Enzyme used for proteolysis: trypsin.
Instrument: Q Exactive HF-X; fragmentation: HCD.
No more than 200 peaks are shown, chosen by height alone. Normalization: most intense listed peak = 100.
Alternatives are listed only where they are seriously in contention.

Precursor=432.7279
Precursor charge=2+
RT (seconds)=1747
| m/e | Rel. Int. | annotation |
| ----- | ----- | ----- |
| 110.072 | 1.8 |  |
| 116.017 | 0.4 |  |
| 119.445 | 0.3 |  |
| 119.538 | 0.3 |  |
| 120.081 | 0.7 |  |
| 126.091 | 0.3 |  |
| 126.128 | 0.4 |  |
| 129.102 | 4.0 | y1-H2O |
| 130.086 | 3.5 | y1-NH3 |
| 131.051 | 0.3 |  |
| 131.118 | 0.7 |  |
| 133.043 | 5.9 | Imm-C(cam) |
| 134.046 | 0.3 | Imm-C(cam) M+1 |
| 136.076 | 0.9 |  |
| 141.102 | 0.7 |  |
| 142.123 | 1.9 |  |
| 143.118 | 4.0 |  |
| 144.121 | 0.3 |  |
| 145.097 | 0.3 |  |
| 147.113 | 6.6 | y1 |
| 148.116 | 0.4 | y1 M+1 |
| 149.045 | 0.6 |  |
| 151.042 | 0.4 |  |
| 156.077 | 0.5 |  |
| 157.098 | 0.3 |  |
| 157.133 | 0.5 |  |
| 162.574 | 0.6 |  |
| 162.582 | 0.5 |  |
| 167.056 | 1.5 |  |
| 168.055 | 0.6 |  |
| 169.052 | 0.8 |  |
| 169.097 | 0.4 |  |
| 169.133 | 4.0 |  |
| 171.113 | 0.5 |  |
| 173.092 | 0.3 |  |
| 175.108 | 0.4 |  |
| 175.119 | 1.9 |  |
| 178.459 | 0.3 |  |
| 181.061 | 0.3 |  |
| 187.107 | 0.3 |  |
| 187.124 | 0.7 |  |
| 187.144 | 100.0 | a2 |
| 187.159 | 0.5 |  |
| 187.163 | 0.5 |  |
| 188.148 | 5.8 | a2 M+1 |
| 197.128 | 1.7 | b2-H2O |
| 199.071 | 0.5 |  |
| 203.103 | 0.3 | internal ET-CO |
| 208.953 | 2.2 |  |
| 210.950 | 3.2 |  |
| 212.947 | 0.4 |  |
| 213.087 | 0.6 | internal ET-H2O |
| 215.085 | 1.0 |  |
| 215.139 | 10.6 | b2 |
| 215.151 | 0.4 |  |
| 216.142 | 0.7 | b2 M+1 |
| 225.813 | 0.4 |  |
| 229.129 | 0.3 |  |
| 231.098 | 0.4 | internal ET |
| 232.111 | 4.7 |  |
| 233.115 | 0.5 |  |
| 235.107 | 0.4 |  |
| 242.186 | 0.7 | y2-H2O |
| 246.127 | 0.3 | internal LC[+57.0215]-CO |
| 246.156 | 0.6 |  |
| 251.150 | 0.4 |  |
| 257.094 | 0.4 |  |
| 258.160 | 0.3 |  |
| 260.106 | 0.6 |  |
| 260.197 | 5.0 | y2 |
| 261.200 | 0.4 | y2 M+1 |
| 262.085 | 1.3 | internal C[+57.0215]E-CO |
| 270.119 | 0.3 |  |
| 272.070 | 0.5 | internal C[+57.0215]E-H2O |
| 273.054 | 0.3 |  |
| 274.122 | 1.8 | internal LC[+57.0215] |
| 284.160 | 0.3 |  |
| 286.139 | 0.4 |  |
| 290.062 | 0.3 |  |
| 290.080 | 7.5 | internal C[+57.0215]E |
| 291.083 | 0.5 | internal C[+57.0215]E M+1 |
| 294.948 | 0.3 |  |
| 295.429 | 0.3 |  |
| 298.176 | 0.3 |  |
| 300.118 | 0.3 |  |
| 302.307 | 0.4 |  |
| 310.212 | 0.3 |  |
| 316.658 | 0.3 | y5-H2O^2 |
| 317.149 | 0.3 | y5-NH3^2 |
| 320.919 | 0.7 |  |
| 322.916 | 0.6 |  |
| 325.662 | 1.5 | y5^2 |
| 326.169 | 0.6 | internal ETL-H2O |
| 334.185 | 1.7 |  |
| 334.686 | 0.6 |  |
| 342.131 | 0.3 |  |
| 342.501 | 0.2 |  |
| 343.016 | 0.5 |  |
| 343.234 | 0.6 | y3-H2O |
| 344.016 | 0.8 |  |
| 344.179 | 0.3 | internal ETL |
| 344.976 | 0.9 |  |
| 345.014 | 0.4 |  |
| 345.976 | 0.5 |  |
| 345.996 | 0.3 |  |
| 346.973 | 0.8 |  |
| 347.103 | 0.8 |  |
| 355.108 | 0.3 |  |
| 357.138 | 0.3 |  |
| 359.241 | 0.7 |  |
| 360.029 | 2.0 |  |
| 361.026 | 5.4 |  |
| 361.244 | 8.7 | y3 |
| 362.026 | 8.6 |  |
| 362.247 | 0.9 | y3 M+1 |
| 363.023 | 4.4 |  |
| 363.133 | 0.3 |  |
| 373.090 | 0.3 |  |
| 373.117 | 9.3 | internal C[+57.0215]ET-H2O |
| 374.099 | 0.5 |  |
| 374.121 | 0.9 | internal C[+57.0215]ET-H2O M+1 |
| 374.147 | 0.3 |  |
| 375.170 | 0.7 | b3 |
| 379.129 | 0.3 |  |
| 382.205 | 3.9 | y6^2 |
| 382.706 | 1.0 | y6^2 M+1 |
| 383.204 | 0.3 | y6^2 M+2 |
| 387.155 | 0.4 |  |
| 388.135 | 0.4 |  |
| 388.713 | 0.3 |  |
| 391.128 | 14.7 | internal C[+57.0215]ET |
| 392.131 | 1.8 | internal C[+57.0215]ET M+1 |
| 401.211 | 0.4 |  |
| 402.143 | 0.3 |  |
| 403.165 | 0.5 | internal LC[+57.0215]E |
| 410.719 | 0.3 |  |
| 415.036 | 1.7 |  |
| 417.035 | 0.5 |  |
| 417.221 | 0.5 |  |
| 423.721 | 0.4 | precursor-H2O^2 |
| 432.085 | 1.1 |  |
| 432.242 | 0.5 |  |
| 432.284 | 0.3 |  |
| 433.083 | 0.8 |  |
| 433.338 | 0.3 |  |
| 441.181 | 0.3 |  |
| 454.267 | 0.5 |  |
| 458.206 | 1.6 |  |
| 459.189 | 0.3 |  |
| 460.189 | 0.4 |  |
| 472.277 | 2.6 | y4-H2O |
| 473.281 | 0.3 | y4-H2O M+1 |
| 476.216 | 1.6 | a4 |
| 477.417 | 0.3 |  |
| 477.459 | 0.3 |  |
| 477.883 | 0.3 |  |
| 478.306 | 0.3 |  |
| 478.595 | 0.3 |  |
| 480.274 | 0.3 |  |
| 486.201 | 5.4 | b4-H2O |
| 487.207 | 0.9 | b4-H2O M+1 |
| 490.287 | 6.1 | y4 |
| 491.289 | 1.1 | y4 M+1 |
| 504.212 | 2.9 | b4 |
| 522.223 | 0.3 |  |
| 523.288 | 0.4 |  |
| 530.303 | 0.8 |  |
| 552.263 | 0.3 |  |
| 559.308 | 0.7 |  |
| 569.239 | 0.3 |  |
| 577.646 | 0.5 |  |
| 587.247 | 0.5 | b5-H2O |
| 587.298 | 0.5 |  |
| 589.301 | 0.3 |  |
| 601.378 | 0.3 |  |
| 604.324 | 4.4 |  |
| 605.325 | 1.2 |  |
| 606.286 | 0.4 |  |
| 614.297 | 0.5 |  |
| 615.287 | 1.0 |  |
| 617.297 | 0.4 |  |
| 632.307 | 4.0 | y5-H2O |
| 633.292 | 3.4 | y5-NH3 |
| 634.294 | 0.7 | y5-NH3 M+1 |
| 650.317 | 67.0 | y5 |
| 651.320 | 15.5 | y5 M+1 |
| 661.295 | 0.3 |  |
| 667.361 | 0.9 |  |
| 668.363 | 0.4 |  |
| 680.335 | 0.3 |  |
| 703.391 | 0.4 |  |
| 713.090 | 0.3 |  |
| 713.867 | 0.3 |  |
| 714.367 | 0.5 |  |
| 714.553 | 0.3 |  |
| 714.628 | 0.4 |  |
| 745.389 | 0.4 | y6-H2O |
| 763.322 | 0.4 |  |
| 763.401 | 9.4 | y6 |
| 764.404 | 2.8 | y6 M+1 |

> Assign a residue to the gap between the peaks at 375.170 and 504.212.
A residue mass of 129.043, that of glutamate (E), matches the observed gap of 129.042.

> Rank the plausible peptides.
TLC[+57.0215]ETLK
Posterior probability: 99%
Looks chimeric with: C[+57.0215]VNMIAR (2+), giving 175.119 is y1, 246.156 is y2, 260.106 is b2, 359.241 is y3, 374.147 is b3, 604.324 is y5, 703.391 is y6